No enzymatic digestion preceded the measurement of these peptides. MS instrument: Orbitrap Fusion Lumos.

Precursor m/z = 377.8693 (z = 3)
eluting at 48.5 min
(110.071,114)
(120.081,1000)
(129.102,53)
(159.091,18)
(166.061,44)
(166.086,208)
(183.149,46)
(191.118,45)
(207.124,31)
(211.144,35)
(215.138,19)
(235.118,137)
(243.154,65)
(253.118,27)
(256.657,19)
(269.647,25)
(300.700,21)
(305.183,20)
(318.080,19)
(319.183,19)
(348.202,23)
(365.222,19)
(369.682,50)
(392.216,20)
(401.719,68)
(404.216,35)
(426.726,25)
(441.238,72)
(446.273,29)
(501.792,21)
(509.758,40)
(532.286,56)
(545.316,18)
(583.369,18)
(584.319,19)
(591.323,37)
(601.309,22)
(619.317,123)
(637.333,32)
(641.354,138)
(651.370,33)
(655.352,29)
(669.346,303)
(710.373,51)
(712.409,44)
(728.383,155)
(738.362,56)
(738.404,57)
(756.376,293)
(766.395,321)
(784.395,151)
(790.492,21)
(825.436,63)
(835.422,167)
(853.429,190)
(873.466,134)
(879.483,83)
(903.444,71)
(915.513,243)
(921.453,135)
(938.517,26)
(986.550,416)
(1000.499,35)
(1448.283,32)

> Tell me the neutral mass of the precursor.
1130.586 Da, obtained as 3 × (m/z − 1.00728).

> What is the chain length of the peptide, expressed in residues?
Length: 9 residues.

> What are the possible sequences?
LPHFRVESF
How sure: confident

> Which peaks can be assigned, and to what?
ion	m/z
imm H	110.07
imm F	120.08
y1	166.09
a2	183.15
int. PH-CO	207.12
b2	211.14
int. PH	235.12
y2	253.12
b3	348.20
int. HFR	441.24
y8++	509.76
int. FRVE	532.29
y5-H2O	619.32
y5	637.33
b5	651.37
y6-H2O	766.40
y6	784.40
b7	879.48
y7-H2O	903.44
y7	921.45
y8-H2O	1000.50

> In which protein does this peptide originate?
F-box DNA helicase 1 (FBH1, Q8NFZ0), residues 902 to 910.

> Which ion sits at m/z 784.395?
You are looking at y6 at m/z 784.395, which corresponds to the last 6 residues (FRVESF), charge 1+.

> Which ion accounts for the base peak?
For m/z 120.081, the assignment is imm F: the immonium ion of phenylalanine.